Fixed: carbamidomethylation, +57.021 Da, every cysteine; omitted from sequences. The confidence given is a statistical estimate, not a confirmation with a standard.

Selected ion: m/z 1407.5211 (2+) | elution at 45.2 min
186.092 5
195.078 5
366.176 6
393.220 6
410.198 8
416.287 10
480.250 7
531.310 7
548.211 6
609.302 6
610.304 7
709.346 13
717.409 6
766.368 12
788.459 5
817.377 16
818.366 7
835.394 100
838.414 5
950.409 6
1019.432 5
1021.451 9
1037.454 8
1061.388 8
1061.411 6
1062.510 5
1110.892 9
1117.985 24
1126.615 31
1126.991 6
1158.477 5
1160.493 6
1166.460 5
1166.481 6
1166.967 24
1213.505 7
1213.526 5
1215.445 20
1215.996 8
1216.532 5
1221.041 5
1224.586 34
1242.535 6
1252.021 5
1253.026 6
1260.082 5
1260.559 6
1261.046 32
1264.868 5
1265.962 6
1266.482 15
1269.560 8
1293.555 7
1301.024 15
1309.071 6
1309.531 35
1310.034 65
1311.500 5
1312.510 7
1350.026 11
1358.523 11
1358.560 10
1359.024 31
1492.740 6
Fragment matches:
  393.22 y3
  480.25 y4
  609.30 y5
  835.39 y7
  950.41 y8
  1311.50 y11
  817.38 y7-H2O
  818.37 y7-NH3
  1019.43 y9-H3PO4
  1213.53 y11-H3PO4
  1215.45 y21-H3PO4²⁺
  1265.96 y22-H3PO4²⁺
  366.18 b4-H2O
  709.35 b7-H3PO4
  766.37 b8-H3PO4
  1358.52 prec-H3PO4²⁺
  1312.51 y11 isotope
  1359.02 prec-H3PO4²⁺ isotope
Putative peptide: GQTPLT[+79.9663]EGS[+79.9663]EDLDGHS[+79.9663]DPEESFAR
Match probability: 40%
Next best: GQT[+79.9663]PLTEGS[+79.9663]EDLDGHS[+79.9663]DPEESFAR (40%)
The doubt is over which residue is modified.
Neutral mass: 2813.028 Da

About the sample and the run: The material is from Homo sapiens. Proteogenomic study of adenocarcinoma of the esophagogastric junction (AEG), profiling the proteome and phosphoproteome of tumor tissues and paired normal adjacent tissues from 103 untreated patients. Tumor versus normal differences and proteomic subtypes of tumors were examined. For digestion, trypsin was used. What were the spectra measured on? autoflex.